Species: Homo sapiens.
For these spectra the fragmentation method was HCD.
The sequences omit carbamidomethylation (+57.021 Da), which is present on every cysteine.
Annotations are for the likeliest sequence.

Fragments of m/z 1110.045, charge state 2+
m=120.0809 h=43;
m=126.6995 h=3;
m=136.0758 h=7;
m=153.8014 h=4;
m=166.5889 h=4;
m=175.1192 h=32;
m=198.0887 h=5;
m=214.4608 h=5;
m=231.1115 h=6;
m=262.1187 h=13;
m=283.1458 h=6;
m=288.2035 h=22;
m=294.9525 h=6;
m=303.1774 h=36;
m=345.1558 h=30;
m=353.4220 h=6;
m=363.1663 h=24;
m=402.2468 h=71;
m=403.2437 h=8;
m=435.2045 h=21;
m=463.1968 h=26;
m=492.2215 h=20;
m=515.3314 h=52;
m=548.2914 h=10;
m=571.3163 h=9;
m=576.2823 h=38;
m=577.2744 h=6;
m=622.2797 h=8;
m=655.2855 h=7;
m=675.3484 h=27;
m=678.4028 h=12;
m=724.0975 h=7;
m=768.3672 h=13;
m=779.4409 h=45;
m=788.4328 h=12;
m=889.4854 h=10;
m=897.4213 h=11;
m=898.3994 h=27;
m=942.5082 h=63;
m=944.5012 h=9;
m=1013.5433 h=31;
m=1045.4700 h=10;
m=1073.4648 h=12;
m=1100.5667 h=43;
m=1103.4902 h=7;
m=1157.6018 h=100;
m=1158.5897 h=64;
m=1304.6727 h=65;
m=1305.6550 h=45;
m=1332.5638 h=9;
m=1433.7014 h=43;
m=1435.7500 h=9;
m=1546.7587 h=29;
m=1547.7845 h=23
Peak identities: imm. F at 120.0809, imm. Y at 136.0758, y1 at 175.1192, b2 at 262.1187, y2 at 303.1774, b3-H2O at 345.1558, b3 at 363.1663, y3 at 402.2468, b4-H2O at 492.2215, y4 at 515.3314, b5-H2O at 655.2855, y5 at 678.4028, b6-H2O at 768.3672, y6 at 779.4409, b7-H2O at 897.4213, b7-NH3 at 898.3994, y7 at 942.5082, y8 at 1013.5433, b8-NH3 at 1045.4700, y9 at 1100.5667, y10 at 1157.6018, y11 at 1304.6727, y12 at 1433.7014
Top candidate: FNTFYLEFGSAYTYIVQR
Assignment confidence: confident, 99%
Other candidates: none
PTMs: none; Elemental formula: C107H147N23O29; Bond coverage: 14 of 17; Measured neutral mass: 2218.075 Da; Residues the ladder does not order: F1-N2, F4-L6